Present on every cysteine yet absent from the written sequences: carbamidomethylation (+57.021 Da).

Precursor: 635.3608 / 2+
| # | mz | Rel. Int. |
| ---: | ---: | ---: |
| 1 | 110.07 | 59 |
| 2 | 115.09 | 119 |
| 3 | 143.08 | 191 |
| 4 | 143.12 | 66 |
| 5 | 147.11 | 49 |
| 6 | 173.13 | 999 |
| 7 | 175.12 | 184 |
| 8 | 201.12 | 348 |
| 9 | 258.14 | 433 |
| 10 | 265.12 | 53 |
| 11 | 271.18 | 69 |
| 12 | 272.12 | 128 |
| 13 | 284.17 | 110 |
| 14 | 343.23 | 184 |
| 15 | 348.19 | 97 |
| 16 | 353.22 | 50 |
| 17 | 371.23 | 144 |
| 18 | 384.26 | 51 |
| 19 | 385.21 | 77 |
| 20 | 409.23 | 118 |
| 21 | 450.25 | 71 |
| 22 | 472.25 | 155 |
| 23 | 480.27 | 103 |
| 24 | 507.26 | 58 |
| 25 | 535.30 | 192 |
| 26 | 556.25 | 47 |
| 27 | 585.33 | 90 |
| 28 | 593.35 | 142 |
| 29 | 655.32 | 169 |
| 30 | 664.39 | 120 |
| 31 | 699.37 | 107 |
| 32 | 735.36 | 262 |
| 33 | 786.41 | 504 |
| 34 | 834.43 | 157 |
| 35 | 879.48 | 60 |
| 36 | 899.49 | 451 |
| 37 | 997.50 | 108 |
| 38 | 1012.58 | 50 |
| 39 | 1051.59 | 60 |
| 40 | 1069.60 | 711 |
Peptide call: TVGLLSNISTHK
How sure: 0.99
Molecular formula: C55H96N16O18; Calculated mass: 1268.7089 Da; Precursor error: -1.4 ppm; Intensity explained: 68%
Annotation: 173.13 = a2; 1069.60 = y10; 786.41 = y7; 899.49 = y8; 258.14 = b3; 201.12 = b2; 535.30 = y10++; 343.23 = a4; 472.25 = y4; 371.23 = b4; 284.17 = y2; 699.37 = y6; 585.33 = y5; 385.21 = y3; 450.25 = y8++; 1051.59 = y10-H2O; 110.07 = immonium H; 353.22 = b4-H2O; 1012.58 = y9; 147.11 = y1

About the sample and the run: Sample details: run type: standard. The fragmentation method was HCD. The sample consists of synthetic peptides.